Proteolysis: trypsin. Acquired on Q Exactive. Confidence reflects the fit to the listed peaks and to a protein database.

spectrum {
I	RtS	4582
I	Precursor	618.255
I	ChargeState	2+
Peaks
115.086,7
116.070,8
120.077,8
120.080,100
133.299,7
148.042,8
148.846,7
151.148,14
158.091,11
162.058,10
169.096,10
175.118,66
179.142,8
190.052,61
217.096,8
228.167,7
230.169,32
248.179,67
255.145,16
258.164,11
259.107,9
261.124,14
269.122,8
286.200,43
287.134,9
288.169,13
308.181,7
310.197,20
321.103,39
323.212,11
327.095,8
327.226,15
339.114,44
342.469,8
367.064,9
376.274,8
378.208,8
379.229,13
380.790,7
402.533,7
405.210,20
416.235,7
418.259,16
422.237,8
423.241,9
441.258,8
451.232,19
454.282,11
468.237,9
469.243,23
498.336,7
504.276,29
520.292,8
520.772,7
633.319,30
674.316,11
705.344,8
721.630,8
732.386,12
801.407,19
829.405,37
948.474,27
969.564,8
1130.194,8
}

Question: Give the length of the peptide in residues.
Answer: 9 residues in total.

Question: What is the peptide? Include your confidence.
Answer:
* [Acetyl]-M[Oxidation]FS[Phospho]VESLER	confident

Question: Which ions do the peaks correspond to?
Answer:
120.080 → imm. F
158.091 → y1-NH3
162.058 → a1
175.118 → y1
190.052 → b1
287.134 → y2-NH3
504.276 → y4
633.319 → y5
732.386 → y6
801.407 → y7-H3PO4
948.474 → y8-H3PO4

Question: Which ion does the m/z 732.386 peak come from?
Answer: At m/z 732.386: y6, corresponding to the last 6 residues (VESLER), charge 1+.

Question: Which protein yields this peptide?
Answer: Protein Hook homolog 3 (HOOK3, Q86VS8), residues 1 to 9.